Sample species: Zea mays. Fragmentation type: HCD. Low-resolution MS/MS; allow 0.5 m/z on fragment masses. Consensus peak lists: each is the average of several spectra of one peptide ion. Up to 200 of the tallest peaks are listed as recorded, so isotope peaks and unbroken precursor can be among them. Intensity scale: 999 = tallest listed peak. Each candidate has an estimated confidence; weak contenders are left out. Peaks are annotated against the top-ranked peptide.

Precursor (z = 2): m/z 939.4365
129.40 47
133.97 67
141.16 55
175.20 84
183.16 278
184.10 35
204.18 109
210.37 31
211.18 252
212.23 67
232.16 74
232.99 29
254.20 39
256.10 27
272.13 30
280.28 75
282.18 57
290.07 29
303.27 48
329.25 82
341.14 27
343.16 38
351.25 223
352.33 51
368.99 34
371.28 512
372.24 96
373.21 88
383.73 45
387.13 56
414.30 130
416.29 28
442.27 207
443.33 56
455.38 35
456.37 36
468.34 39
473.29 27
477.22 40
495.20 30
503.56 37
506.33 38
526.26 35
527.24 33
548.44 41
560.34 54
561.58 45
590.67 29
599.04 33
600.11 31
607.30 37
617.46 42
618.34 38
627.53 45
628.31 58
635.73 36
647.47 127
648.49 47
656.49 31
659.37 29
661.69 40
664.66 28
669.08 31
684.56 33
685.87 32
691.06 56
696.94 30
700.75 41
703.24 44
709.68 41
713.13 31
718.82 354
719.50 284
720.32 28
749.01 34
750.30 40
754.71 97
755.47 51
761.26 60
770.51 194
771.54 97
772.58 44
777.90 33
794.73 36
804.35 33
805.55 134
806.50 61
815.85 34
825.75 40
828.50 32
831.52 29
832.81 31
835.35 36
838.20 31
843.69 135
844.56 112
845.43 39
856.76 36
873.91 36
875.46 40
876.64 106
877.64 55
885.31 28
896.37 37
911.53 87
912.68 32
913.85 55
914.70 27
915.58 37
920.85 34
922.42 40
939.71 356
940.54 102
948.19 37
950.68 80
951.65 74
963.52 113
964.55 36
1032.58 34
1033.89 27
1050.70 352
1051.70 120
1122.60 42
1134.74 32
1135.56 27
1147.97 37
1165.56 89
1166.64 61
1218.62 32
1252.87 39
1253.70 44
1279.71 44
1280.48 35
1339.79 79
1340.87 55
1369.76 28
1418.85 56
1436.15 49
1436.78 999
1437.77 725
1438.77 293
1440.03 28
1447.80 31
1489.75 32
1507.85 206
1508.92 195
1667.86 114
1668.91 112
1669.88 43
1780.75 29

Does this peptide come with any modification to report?
Yes, carbamidomethylation on C3.

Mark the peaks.
175.20 y1, 183.16 a2, 211.18 b2, 303.27 y3, 371.28 b3, 372.24 b3 iso1, 414.30 a4, 416.29 y4, 442.27 b4, 443.33 b4 iso1, 455.38 y5-H2O, 456.37 y5-NH3, 560.34 y6, 647.47 y7, 648.49 y7 iso1, 718.82 y16++, 754.71 y17++, 805.55 y9, 806.50 y9 iso1, 828.50 b8, 876.64 y10, 877.64 y10 iso1, 915.58 b9, 963.52 y11, 964.55 y11 iso1, 1032.58 y12-H2O, 1050.70 y12, 1051.70 y12 iso1, 1165.56 y13, 1166.64 y13 iso1, 1339.79 y15, 1340.87 y15 iso1, 1418.85 y16-H2O, 1436.78 y16, 1437.77 y16 iso1, 1489.75 y17-H2O, 1507.85 y17, 1508.92 y17 iso1, 1667.86 y18, 1668.91 y18 iso1

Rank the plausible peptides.
PIC[Carbamidomethyl]APSSDSSASASSGLGAR - 99%

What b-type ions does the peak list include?
b2, b3, b4, b8 and b9.

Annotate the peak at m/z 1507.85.
m/z 1507.85 corresponds to y17, i.e. the last 17 residues (APSSDSSASASSGLGAR), charge 1+.

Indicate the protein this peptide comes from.
3-deoxy-manno-octulosonate cytidylyltransferase (KDSB, Q9M4G3), residues 2 to 21.

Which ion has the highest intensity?
The signal at m/z 1436.78 corresponds to y16, namely the last 16 residues (PSSDSSASASSGLGAR), charge 1+.